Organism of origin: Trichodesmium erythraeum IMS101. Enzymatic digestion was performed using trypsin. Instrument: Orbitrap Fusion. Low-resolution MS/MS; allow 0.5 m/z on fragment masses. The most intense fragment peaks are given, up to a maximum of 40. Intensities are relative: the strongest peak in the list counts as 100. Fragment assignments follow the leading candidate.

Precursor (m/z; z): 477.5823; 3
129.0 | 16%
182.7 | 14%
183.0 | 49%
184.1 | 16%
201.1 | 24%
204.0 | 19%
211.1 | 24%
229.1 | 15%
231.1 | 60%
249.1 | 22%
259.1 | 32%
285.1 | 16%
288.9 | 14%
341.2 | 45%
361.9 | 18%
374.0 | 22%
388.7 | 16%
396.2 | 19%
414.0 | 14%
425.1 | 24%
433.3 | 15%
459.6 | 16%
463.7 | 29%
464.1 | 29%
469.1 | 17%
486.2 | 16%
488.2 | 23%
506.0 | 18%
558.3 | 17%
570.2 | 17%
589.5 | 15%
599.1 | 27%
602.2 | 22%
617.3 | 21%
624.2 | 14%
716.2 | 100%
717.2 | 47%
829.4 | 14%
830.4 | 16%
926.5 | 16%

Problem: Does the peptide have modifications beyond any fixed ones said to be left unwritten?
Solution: No, none.

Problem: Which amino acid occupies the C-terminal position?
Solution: Lysine (K)

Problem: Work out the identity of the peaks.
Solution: y2 (204.0) | y3 (341.2) | y4 (488.2) | y5 (617.3) | y6 (716.2) | y7 (829.4) | y8 (926.5) | b5 (602.2) | y1-H2O (129.0) | b2-H2O (259.1) | a2 (249.1) | y6 iso1 (717.2)

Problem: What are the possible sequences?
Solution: EFDLPIVEFHGK
Certainty: 99%
Also possible: none

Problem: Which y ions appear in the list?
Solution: y2, y3, y4, y5, y6, y7 and y8.

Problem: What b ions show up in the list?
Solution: b5.